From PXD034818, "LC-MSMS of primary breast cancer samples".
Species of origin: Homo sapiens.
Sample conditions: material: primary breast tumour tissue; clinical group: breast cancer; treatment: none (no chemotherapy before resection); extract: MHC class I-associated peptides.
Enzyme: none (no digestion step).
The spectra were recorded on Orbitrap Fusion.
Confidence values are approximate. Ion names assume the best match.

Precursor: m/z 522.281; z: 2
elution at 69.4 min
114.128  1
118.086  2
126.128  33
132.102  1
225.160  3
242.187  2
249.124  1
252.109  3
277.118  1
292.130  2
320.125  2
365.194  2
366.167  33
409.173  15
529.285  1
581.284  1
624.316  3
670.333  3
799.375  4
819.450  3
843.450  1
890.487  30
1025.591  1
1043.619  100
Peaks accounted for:
m/z 132.102: y1
m/z 252.109: b2
m/z 365.194: b3
m/z 581.284: b5-H2O
m/z 670.333: b6
m/z 799.375: b7
Suggested sequence: NHLSFAELL (confidence 90%)
PTMs: none
Share of listed intensity explained: 6%
Cleavages seen: 5 of 8
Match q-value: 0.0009
Protein match: Trafficking protein particle complex subunit 8 (TRAPPC8, Q9Y2L5)
Organism: Homo sapiens
Observed mass: 1042.547 Da
Order not fixed by the main ion series: N1-H2, S4-A6